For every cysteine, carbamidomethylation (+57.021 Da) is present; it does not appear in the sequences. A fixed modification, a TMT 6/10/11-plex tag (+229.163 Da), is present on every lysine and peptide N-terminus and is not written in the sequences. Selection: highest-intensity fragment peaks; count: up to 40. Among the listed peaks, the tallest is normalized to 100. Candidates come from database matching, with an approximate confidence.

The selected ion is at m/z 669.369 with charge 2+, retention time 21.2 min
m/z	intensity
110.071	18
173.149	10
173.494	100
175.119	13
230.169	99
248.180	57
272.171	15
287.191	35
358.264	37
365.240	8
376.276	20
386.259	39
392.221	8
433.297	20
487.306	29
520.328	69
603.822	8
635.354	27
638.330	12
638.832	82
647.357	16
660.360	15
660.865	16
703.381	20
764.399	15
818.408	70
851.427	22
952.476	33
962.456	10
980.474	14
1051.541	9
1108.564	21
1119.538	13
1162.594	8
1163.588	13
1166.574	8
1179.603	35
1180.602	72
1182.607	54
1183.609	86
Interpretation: GVTSEDSGK (confident)
Modified residues: only the fixed ones
Formula: C50[13C]8H98N12[15N]2O21
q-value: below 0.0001
Observed mass: 1336.723 Da
Residues the ladder does not order: none
Ions assigned: 230.169: intact tag | 287.191: b1 | 358.264: a2 | 376.276: y1 | 386.259: b2 | 433.297: y2 | 487.306: b3 | 520.328: y3 | 635.354: y4 | 660.360: precursor-H2O^2 | 660.865: precursor-H2O^2 isotope | 703.381: b5 | 764.399: y5 | 818.408: b6 | 851.427: y6 | 952.476: y7 | 962.456: b8 | 1051.541: y8

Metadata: The sample material stems from Sus scrofa domesticus. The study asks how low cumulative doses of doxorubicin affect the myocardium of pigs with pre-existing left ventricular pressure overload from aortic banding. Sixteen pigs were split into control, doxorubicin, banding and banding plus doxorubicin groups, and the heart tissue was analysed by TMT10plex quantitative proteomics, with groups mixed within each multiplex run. Peptides were generated by digestion with trypsin. Acquisition details: instrument Orbitrap Fusion, fragmentation HCD.